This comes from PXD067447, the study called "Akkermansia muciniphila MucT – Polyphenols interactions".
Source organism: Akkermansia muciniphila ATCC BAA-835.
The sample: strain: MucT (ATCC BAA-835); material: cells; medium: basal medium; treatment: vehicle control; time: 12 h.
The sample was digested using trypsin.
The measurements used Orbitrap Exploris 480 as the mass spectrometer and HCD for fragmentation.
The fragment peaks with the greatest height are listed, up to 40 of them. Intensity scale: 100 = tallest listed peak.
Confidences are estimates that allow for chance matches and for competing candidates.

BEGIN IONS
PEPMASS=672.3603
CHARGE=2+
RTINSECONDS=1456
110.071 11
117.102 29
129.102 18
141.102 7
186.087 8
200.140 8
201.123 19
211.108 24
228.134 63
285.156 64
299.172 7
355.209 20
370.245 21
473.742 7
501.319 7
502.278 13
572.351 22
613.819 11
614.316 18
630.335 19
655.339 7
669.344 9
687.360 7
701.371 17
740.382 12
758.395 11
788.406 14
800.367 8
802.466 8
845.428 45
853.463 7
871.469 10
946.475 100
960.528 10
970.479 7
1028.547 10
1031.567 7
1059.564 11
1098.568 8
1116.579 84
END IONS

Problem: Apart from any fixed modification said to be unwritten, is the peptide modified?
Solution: No, there is none to report.

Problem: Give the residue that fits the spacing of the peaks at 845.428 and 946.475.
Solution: The observed gap, 101.047, agrees with the residue mass of threonine (T), 101.048.

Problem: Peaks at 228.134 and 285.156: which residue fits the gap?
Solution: A residue mass of 57.021, that of glycine (G), matches the observed gap of 57.022.

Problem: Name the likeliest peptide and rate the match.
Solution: VQGITGSAGAFHAK 99%

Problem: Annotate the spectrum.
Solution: 110.071 = imm H | 129.102 = y1-H2O | 186.087 = internal QG | 200.140 = a2 | 201.123 = y2-NH3 | 211.108 = b2-NH3 | 228.134 = b2 | 285.156 = b3 | 299.172 = internal QGI | 355.209 = y3 | 473.742 = y10²⁺ | 502.278 = y4 | 613.819 = y13-H2O²⁺ | 614.316 = y13-NH3²⁺ | 630.335 = y6 | 701.371 = y7 | 788.406 = y8 | 845.428 = y9 | 946.475 = y10 | 1059.564 = y11 | 1098.568 = y12-H2O | 1116.579 = y12

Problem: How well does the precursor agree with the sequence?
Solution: Theoretical m/z = 672.3570, thus error = +5.0 ppm.

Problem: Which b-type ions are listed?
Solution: b2 and b3.